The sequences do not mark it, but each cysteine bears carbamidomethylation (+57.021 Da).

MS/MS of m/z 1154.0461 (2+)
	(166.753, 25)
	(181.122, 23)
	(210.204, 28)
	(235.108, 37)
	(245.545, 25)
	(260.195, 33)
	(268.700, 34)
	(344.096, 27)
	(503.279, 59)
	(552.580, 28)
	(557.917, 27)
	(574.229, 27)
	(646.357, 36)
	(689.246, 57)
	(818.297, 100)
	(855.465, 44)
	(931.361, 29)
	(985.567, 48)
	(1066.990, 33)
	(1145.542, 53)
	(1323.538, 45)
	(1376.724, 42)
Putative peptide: DFSSHDEINNYLQQIDQLK (prob. 90%)
PTMs: none; Calculated mass: 2306.0815 Da; Intensity explained: 61%; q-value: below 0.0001; Organism: Homo sapiens; Order not fixed by the main ion series: D1-H5, N9-Y11, L12-I15, D16-Q17, L18-K19
Peak assignments: 818.297 -> b7 | 503.279 -> y4 | 689.246 -> b6 | 1145.542 -> precursor-NH3(2+) | 985.567 -> y8 | 855.465 -> y7-NH3 | 1376.724 -> y11 | 235.108 -> a2 | 260.195 -> y2 | 931.361 -> b8 | 574.229 -> b5

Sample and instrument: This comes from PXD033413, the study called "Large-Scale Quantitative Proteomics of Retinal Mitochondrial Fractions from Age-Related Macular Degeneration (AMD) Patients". The sample under study is from Homo sapiens. Conditions of this sample: material: retinal pigment epithelium, organelle-enriched fraction; clinical group: no AMD (Minnesota Grading System stage 1). The digestion used trypsin. Acquisition was done on Orbitrap Fusion Lumos.